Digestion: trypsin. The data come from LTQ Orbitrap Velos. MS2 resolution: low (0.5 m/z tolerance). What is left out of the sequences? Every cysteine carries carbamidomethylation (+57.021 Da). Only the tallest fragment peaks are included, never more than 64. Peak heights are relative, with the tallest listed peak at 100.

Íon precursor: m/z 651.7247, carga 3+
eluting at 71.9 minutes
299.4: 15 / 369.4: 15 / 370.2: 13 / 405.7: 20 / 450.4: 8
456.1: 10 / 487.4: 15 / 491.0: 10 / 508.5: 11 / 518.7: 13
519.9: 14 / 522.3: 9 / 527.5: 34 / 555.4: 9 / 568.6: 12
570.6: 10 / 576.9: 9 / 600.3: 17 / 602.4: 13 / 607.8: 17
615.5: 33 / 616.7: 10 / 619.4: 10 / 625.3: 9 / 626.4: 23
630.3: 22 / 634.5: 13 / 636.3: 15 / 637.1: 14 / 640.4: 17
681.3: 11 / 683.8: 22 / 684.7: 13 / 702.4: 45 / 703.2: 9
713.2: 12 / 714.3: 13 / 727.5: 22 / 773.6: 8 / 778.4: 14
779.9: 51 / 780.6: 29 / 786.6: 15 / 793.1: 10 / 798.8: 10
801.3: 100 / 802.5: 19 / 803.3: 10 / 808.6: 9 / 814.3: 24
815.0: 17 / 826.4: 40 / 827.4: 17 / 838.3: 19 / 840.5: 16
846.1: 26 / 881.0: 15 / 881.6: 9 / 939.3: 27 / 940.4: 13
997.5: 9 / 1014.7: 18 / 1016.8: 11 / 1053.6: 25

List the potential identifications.
VRESQLLLNVVSQLAKR
Probability correct: 90%
Next best: nothing close

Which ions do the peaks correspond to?
487.4	y4
527.5	b9(2+)
576.9	b10(2+)
600.3	b5
615.5	y5
616.7	y5 iso1
626.4	b11(2+)
702.4	y6
703.2	y6 iso1
801.3	y7
802.5	y7 iso1
826.4	b7 or b15(2+)
1014.7	y9
1053.6	b9

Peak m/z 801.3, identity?
The peak at m/z 801.3 is assigned to y7, which represents the last 7 residues (VSQLAKR), charge 1+.

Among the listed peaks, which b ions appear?
b5, b9, b10 and b11.

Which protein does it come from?
Mitochondrial ribonuclease P catalytic subunit (PRORP, O15091), residues 420 to 436.

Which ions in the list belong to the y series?
y4, y5, y6, y7 and y9.